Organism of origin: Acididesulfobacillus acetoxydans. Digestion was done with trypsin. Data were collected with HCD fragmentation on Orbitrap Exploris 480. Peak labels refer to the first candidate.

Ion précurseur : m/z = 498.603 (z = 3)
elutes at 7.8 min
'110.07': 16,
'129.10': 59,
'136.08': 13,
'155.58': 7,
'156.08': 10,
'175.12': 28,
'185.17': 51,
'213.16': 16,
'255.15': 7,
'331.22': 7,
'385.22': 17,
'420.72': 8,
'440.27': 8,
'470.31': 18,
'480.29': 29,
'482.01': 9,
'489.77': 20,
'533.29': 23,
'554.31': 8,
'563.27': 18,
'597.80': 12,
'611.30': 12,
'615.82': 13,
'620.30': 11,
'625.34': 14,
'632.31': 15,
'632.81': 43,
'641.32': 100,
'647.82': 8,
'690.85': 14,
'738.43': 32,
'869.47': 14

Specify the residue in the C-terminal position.
R, arginine.

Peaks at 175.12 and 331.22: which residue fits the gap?
The spacing comes out at 156.10. That corresponds to arginine (R), residue mass 156.10.

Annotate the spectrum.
{"136.08": "imm Y", "175.12": "y1", "185.17": "a2", "213.16": "b2", "331.22": "y2", "533.29": "y9++", "597.80": "y10++", "632.31": "y11-H2O++", "632.81": "y11-NH3++", "641.32": "y11++", "690.85": "y12++"}

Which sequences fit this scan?
1. LVSEGSAAYRERR (confidence 0.99)

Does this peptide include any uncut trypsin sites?
Yes, 2; the enzyme did not cut after R10 and R12.

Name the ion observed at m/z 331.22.
m/z 331.22: y2, the last 2 residues (RR), charge 1+.